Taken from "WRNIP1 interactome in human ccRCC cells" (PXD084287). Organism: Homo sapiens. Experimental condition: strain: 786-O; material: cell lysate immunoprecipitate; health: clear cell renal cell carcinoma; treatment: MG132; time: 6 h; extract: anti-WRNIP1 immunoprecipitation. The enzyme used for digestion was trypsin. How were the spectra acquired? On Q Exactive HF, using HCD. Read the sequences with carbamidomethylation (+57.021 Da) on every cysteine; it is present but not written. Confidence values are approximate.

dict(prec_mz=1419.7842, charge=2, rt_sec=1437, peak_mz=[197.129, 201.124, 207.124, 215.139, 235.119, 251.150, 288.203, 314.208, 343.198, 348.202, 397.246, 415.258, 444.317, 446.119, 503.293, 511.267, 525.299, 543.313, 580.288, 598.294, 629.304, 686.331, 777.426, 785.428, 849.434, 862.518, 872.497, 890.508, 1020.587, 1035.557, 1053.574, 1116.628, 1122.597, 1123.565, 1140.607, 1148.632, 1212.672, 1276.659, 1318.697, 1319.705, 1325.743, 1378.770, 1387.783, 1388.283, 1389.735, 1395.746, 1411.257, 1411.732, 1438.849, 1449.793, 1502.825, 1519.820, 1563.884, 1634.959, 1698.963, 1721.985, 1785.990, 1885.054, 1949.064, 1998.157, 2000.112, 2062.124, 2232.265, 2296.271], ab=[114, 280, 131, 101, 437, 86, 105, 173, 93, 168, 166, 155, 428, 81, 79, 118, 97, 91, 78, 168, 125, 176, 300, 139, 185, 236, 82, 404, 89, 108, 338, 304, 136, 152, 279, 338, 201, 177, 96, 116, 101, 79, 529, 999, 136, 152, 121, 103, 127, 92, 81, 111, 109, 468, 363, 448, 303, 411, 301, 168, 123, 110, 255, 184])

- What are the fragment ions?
  int PV 197.129, b2 201.124, int PH-CO 207.124, int LT 215.139, int PH 235.119, int HL 251.150, y2 288.203, b3 314.208, int LTQ 343.198, int PHL 348.202, b4-H2O 397.246, b4 415.258, y4 503.293, int PHLY 511.267, b5-H2O 525.299, b5 543.313, int PHLYS 598.294, b7 777.426, y7-CH4SO 785.428, y7 849.434, a8 862.518, b8-H2O 872.497, b8 890.508, b9-H2O 1035.557, b9 1053.574, y20-CH4SO(2+) 1116.628, b10-H2O 1122.597, b10-NH3 1123.565, b10 1140.607, y20(2+) 1148.632, y21(2+) 1212.672, y11 1276.659, b12-H2O 1318.697, y23(2+) 1319.705, precursor-CH4SO(2+) 1387.783, precursor-CH4SO(2+) isotope 1388.283, y12 1389.735, precursor-NH3(2+) 1411.257, b13 1449.793, y13 1502.825, y15-CH4SO 1634.959, y15 1698.963, y16-CH4SO 1721.985, y16 1785.990, y17-CH4SO 1885.054, y17 1949.064, y18 2062.124, y20-CH4SO 2232.265, y20 2296.271

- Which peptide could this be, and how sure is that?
  * SILTQPHLYSPVLISQLVQM(+15.99)ASQLR - 99%

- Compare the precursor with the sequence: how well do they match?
  Calculated m/z 1419.7809 implies an error of +2.3 ppm.

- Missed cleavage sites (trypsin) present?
  None.

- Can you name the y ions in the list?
  y2, y4, y7, y11, y12, y13, y15, y16, y17, y18, y20, y21 and y23.

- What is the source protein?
  Protein transport protein Sec16A (SEC16A, O15027), residues 1832 to 1856.